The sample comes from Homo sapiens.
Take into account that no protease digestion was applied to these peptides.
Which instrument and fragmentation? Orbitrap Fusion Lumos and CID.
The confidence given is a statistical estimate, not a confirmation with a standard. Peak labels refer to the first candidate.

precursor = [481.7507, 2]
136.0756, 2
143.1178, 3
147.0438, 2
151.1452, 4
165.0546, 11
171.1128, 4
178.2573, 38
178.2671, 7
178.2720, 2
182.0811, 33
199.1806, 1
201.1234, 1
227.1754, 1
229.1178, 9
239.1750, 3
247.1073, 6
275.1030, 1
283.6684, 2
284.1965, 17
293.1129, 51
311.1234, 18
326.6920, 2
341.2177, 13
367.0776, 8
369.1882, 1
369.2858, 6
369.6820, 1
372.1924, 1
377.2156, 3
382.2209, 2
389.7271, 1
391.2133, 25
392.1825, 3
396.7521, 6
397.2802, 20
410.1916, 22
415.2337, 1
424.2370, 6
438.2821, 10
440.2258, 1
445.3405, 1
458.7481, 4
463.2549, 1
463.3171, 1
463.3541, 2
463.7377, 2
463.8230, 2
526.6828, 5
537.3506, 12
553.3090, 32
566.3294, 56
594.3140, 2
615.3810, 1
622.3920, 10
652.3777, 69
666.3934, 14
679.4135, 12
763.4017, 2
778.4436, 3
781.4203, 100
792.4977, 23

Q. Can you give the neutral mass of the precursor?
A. It comes to 961.487 Da, via (m/z − 1.00728) × 2.

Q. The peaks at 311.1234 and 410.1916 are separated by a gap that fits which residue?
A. gap=99.0682; residue=valine (V); residue mass=99.0684

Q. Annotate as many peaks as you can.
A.
immonium Y 136.0756
y1 182.0811
internal VE-CO 201.1234
internal VE 229.1178
internal AIV 284.1965
y2-H2O 293.1129
y2 311.1234
b6++ 326.6920
b3 369.1882
b7++ 391.2133
y3-H2O 392.1825
y3 410.1916
y7-H2O++ 415.2337
y7++ 424.2370
internal PRAI 438.2821
b4 440.2258
internal PRAIV 537.3506
b5 553.3090
y5 594.3140
b6 652.3777
internal PRAIVE 666.3934
b7 781.4203

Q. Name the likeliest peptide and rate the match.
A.
1) DPRAIVEY [secure, 99%]

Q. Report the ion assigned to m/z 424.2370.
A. Assignment for m/z 424.2370: y7++, i.e. the last 7 residues (PRAIVEY), charge 2+.

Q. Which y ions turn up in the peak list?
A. y1, y2, y3, y5 and y7.